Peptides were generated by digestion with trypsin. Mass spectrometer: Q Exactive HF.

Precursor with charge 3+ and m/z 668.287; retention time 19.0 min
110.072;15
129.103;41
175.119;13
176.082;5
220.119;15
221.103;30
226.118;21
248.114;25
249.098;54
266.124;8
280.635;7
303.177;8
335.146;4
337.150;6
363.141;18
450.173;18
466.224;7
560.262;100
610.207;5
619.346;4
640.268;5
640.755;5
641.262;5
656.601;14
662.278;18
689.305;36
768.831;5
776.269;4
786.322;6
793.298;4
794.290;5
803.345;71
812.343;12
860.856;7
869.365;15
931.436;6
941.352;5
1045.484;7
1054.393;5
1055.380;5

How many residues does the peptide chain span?
Length: 17 residues.

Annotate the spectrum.
110.072 is imm. H, 175.119 is y1, 248.114 is b2-H2O, 249.098 is b2-NH3, 266.124 is b2, 280.635 is y5²⁺, 303.177 is y3, 363.141 is b3-NH3, 450.173 is b4-NH3, 466.224 is y8²⁺, 560.262 is y5, 610.207 is b5-NH3, 662.278 is prec-H2O³⁺, 689.305 is y6, 768.831 is y13²⁺, 786.322 is y7-NH3, 803.345 is y7, 812.343 is y14²⁺, 860.856 is y15-NH3²⁺, 869.365 is y15²⁺, 931.436 is y8, 941.352 is b8-NH3, 1045.484 is y9, 1054.393 is b9-H2O, 1055.380 is b9-NH3

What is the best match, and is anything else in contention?
QHNSC(+57.02)TTENKNEPC(+57.02)GAR [high]

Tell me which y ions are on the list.
y1, y3, y5, y6, y7, y8, y9, y13, y14 and y15.

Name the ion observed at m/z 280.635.
The ion observed at m/z 280.635 is y5²⁺. It represents the last 5 residues (PCGAR), charge 2+.